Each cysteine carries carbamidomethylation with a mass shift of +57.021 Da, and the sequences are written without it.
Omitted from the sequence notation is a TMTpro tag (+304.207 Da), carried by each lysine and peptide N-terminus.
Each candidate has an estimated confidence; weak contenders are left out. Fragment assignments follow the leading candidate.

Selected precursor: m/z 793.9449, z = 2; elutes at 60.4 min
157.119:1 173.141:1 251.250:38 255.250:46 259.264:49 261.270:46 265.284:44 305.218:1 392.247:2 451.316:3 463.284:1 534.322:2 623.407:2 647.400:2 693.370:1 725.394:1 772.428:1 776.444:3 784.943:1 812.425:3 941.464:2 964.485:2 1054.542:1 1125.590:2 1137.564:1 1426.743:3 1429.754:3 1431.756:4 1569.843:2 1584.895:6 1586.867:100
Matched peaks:
451.316: y1 +K
623.407: y3 +TA
463.284: b2 +AS
693.370: b4 +TE
964.485: b7 +VGD
784.943: p-H2O++
Best candidate: ASTEVGDTAK
Reliability: high
PTMs: only the fixed ones; Theoretical neutral mass: 1585.8808 Da; Bonds covered: 4 of 9; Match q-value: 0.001

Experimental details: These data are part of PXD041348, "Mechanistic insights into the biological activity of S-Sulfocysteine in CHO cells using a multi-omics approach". Organism(s): Cricetulus griseus. Sample conditions: run type: fraction series; strain: CHO-K1 GS; material: cells; extract: tryptic peptides, high pH reversed-phase fraction; fraction: fraction 2. Proteins were subjected to digestion with trypsin. The measurements were made on timsTOF Pro.